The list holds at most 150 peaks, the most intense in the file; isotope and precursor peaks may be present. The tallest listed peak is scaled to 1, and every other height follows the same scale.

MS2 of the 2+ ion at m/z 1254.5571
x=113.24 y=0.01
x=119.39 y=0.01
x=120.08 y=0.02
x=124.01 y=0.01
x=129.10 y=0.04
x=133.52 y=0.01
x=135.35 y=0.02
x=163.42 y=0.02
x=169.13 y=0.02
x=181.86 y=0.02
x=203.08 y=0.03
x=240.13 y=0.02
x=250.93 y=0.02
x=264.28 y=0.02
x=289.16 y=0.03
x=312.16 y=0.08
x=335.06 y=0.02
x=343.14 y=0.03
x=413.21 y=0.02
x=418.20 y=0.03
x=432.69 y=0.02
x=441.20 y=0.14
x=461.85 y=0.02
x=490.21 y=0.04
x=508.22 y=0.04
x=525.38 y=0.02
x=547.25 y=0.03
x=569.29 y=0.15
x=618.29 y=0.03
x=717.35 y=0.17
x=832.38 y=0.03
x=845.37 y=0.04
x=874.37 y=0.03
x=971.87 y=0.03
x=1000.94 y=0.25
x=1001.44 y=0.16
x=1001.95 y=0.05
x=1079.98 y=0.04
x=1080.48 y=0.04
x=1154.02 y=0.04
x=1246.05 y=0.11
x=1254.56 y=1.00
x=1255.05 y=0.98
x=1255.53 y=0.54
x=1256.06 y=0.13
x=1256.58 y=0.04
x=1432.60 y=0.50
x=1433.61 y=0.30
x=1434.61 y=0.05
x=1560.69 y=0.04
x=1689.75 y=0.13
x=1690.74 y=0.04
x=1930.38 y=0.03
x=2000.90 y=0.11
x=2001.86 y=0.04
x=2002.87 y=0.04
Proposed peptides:
  AMFSAPVDEKPGGEEMDVAEENR - 0.99
Formula: C104H162N28O40S2; Monoisotopic mass: 2507.0945 Da; Precursor error: +2.1 ppm; Matched intensity: 78%; Protein match: Testis-specific Y-encoded-like protein 6 (TSPYL6, Q8N831); Protein positions: 156-178; Taxon: Homo sapiens; Observed mass: 2507.100 Da; Residues whose order the peaks leave open: A1-M2, S4-A5, P6-D8, P11-M16, N22-R23
Annotation:
| m/z | ion |
|---|---|
| 120.08 | imm F |
| 203.08 | b2 |
| 289.16 | y2 |
| 312.16 | internal PVD |
| 418.20 | y3 |
| 441.20 | internal PVDE |
| 490.21 | b5-H2O |
| 508.22 | b5 |
| 547.25 | y4 |
| 569.29 | internal PVDEK |
| 618.29 | y5 |
| 717.35 | y6 |
| 832.38 | y7 |
| 845.37 | y15++ |
| 1000.94 | y18++ |
| 1001.44 | y18++ isotope |
| 1001.95 | y18++ 2nd isotope |
| 1079.98 | y20++ |
| 1080.48 | y20++ isotope |
| 1246.05 | parent-NH3++ |
| 1254.56 | parent++ |
| 1255.05 | parent++ isotope |
| 1432.60 | y13 |
| 1433.61 | y13 isotope |
| 1434.61 | y13 2nd isotope |
| 1560.69 | y14 |
| 1689.75 | y15 |
| 2000.90 | y18 |

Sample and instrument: The sample analysed here came from Homo sapiens. These are HCD spectra.